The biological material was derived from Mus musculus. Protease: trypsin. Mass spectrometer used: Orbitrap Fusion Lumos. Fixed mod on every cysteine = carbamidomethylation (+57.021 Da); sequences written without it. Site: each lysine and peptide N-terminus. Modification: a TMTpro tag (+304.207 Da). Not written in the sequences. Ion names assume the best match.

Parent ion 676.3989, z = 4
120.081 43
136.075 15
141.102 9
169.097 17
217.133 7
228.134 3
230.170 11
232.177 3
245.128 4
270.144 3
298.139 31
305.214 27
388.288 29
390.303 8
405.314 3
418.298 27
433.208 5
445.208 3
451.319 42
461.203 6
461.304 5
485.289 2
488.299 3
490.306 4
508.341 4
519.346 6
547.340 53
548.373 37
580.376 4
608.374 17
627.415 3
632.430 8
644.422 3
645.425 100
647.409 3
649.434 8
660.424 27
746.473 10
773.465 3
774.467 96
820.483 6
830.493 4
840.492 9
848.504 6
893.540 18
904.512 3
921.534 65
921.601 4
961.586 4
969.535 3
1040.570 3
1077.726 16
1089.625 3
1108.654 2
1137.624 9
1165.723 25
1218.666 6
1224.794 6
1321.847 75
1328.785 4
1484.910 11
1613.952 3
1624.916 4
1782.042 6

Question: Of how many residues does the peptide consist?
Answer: 15 amino acid residues.

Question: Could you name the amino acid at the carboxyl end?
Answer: K, that is, lysine.

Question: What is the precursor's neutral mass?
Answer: The m/z less the proton mass (1.00728), all multiplied by 4, is 2701.566 Da.

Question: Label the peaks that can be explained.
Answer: 451.319 [y(1) +K]; 548.373 [y(2) +P]; 645.425 [y(3) +P]; 1077.726 [y(4) +K]; 1224.794 [y(5) +F]; 1321.847 [y(6) +P]; 1484.910 [y(7) +Y]; 1613.952 [y(8) +E]; 1782.042 [y(10) +PA]; 418.298 [b(1) +I]; 547.340 [b(2) +E]; 660.424 [b(3) +I]; 774.467 [b(4) +N]; 921.534 [b(5) +F]; 1089.625 [b(7) +PA]; 1218.666 [b(8) +E]; 627.415 [y(3)-H2O]; 904.512 [b(5)-NH3]; 390.303 [a(1)]; 519.346 [a(2)]; 632.430 [a(3)]; 746.473 [a(4)]; 893.540 [a(5)]; 141.102 [internal-PA-CO]; 169.097 [internal-PA]; 217.133 [internal-FP-CO]; 228.134 [internal-IN]; 245.128 [internal-FP]; 298.139 [internal-PAE]; 445.208 [internal-FPAE]; 461.203 [internal-PAEY]; 580.376 [internal-FK]; 840.492 [internal-YPFK]; 120.081 [F immonium]; 136.075 [Y immonium]; 305.214 [whole tag]

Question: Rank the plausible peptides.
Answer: IEINFPAEYPFKPPK (very high)

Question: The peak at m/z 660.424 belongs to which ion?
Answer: m/z 660.424 is labelled b(3), which refers to the first 3 residues (IEI), charge 1+.

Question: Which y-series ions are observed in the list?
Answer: y1, y2, y3, y4, y5, y6, y7, y8 and y10.